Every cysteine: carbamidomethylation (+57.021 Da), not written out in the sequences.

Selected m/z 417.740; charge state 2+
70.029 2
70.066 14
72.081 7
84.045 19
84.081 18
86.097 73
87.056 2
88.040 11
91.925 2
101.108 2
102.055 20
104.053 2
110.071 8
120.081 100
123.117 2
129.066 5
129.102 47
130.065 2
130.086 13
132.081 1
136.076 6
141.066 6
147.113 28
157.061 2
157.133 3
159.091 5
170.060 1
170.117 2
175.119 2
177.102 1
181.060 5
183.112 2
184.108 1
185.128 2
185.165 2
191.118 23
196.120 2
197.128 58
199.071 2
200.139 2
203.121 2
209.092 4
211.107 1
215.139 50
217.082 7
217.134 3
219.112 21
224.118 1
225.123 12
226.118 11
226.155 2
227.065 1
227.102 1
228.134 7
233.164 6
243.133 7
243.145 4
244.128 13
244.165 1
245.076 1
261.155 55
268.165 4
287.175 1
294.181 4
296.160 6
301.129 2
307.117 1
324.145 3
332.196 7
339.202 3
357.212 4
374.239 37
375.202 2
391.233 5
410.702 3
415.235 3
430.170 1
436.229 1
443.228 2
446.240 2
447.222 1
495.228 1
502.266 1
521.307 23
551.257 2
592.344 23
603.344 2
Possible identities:
1. ELAFLNK | 95%
2. EIAFLNK | 5%
The I/L forms fit the peaks equally well.
Mods: none
Chemical formula: C39H63N9O11
Calculated mass: 833.4647 Da
Matched intensity: 73%
Backbone bonds with an ion: 5 of 6
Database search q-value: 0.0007
Precursor neutral mass: 833.465 Da
Peak annotations for the first candidate: y1 147.113, y2 261.155, y3 374.239, y4 521.307, y5 592.344, b2 243.133, y1-H2O 129.102, y1-NH3 130.086, y2-H2O 243.145, y2-NH3 244.128, y3-NH3 357.212, b2-H2O 225.123, b3-H2O 296.160, b4-H2O 443.228, a1 102.055, a2 215.139, int. LA-CO 157.133, int. LA 185.128, int. AF-CO 191.118, int. LN-CO 200.139, int. AF 219.112, int. LN 228.134, int. LAF 332.196, int. FLN 375.202, int. AFLN 446.240, E-H2O immonium 84.045, K-NH3 immonium 84.081, L/I immonium 86.097, N immonium 87.056, K immonium 101.108, F immonium 120.081

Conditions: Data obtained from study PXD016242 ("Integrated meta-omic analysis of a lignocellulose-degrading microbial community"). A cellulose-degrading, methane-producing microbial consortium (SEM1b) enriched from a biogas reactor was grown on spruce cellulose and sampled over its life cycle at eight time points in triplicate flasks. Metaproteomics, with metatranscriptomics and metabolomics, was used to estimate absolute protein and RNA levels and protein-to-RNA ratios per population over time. Experimental condition: organism: SEM1b microbial consortium (Ruminiclostridium thermocellum, Coprothermobacter proteolyticus, Methanothermobacter thermautotrophicus and others); material: cells from culture; medium: spruce cellulose medium; time: 13 h. Protease used: trypsin. Tandem mass spectra were obtained on Q Exactive by means of HCD fragmentation.